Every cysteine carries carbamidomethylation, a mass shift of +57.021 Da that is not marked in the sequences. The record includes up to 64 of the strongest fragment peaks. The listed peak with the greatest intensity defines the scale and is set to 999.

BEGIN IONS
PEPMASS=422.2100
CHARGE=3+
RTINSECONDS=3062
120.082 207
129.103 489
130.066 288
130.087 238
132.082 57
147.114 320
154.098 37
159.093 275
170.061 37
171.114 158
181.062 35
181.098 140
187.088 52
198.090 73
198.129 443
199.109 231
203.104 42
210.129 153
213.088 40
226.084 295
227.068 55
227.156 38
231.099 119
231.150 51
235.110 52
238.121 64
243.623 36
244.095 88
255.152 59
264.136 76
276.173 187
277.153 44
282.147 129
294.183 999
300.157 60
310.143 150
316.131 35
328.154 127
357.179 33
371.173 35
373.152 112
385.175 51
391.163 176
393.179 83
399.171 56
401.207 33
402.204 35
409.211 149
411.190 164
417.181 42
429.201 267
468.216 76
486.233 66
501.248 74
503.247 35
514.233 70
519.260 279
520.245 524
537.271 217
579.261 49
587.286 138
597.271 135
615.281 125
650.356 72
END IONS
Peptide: TPTEWIQDFK
Reliability: 90%
Elemental formula: C59H85N13O18 | Error: -4.2 ppm | Intensity explained: 72% | Protein's organism: Homo sapiens | Observed mass: 1263.608 Da
Assignments: immonium F (120.082); y(1)-H2O (129.103); y(1)-NH3 (130.087); y(1) (147.114); immonium W (159.093); a(2) (171.114); b(2)-H2O (181.098); b(2) (199.109); internal TE-CO (203.104); internal TE-H2O (213.088); internal TE (231.099); internal QD (244.095); y(2)-H2O (276.173); y(2)-NH3 (277.153); b(3)-H2O (282.147); y(2) (294.183); b(3) (300.157); internal PTE-H2O (310.143); internal EW (316.131); internal PTE (328.154); internal IQD (357.179); internal QDF (391.163); internal TEW-H2O (399.171); a(4) (401.207); y(3) (409.211); b(4)-H2O (411.190); internal TEW (417.181); b(4) (429.201); internal PTEW (514.233); y(4)-H2O (519.260); y(4)-NH3 (520.245); y(4) (537.271); a(5) (587.286); b(5)-H2O (597.271); b(5) (615.281); y(5) (650.356)

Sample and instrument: Source species: Homo sapiens. Protease: trypsin. The technique used to fragment the peptides was HCD.